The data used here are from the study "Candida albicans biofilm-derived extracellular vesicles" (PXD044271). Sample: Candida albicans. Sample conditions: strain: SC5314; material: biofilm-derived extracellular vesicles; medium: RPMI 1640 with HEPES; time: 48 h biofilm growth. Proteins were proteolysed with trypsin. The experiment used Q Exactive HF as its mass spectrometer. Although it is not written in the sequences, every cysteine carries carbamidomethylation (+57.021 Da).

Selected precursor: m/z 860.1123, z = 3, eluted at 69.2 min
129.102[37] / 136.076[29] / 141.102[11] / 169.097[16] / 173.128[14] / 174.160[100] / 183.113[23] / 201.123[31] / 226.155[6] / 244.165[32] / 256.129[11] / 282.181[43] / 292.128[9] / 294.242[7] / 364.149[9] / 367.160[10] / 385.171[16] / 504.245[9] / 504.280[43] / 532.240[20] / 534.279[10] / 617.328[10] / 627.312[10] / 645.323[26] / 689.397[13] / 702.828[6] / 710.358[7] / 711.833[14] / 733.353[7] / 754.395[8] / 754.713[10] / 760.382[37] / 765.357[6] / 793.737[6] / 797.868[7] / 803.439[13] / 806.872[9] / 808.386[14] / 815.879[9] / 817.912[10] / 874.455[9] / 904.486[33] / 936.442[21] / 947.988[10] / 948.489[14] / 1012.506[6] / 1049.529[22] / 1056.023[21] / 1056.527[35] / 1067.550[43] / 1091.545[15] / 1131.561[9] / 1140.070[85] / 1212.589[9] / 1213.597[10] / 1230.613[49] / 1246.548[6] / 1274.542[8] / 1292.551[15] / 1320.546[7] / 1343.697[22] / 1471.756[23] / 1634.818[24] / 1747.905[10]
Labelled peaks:
244.165	y2 +PK
504.280	y4 +PY
689.397	y6 +GK
803.439	y7 +N
904.486	y8 +T
1067.550	y9 +Y
534.279	y9²⁺
1230.613	y10 +Y
1343.697	y11 +L
1471.756	y12 +Q
1634.818	y13 +Y
817.912	y13²⁺
1747.905	y14 +L
874.455	y14²⁺
947.988	y15²⁺ +F
1012.506	y16²⁺ +E
1056.023	y17²⁺ +S
1091.545	y18²⁺ +A
1140.070	y19²⁺ +P
760.382	y19³⁺
201.123	b2 +IS
129.102	y1-H2O
226.155	y2-H2O
1213.597	y10-NH3
1131.561	y19-NH3²⁺
183.113	b2-H2O
282.181	b3-H2O
173.128	a2
141.102	int. PA-CO
169.097	int. PA
256.129	int. PAS
292.128	int. YQ
364.149	int. SEF
385.171	int. PASE
532.240	int. PASEF
645.323	int. PASEFL
136.076	Imm-Y
948.489	y15²⁺ isotope
1056.527	y17²⁺ isotope
Proposed peptide: ISVPASEFLYQLYYTNGKPYPK
Match confidence: 99%
Modifications: none | Precursor mass error: -0.2 ppm | Share of listed intensity explained: 72% | Cleavages seen: 17 of 21 | Species: Candida albicans | Neutral mass: 2577.315 Da